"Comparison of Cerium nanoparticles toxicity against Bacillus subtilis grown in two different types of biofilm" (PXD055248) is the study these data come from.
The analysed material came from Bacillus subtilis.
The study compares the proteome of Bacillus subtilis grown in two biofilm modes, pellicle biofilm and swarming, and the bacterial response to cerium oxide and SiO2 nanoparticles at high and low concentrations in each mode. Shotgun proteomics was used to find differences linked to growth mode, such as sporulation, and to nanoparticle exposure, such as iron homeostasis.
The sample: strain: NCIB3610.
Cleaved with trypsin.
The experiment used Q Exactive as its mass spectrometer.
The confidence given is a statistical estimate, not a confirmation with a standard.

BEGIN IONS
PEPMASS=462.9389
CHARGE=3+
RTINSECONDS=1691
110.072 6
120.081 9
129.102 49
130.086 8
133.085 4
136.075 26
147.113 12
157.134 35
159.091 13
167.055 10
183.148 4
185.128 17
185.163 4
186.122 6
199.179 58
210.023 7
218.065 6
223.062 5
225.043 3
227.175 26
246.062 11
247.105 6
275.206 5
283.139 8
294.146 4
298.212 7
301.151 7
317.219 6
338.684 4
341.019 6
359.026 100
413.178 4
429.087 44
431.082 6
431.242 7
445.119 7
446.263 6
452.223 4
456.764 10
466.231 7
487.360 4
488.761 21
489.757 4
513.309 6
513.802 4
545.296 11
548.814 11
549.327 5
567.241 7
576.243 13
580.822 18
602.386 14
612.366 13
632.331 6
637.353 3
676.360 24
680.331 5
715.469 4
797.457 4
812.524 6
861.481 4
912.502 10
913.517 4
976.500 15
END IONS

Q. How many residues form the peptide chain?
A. 13 residues in total.

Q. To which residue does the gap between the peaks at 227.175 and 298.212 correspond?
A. The residue matching the gap of 71.037 is alanine (A), residue mass 71.037.

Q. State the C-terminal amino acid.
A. Lysine, i.e. K.

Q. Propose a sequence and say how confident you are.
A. IIANYGLDPLLGK 0.95

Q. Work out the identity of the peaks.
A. 129.10 -> y1-18 | 130.09 -> y1-17 | 136.08 -> Y immonium | 147.11 -> y1 | 186.12 -> y2-18 | 199.18 -> a2 | 227.18 -> b2 | 298.21 -> b3 | 317.22 -> y3 | 545.30 -> y10^2 | 580.82 -> y11^2 | 632.33 -> b6 | 637.35 -> y12^2

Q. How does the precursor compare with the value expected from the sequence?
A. By calculation the m/z is 462.9379, which means an error of +2.2 ppm.

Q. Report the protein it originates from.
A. Uncharacterized protein YqxK (yqxK, P38423), residues 249 to 261.

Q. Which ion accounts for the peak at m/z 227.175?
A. The m/z 227.175 peak is b2, meaning the first 2 residues (II), charge 1+.

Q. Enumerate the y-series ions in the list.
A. y1, y3, y10, y11 and y12.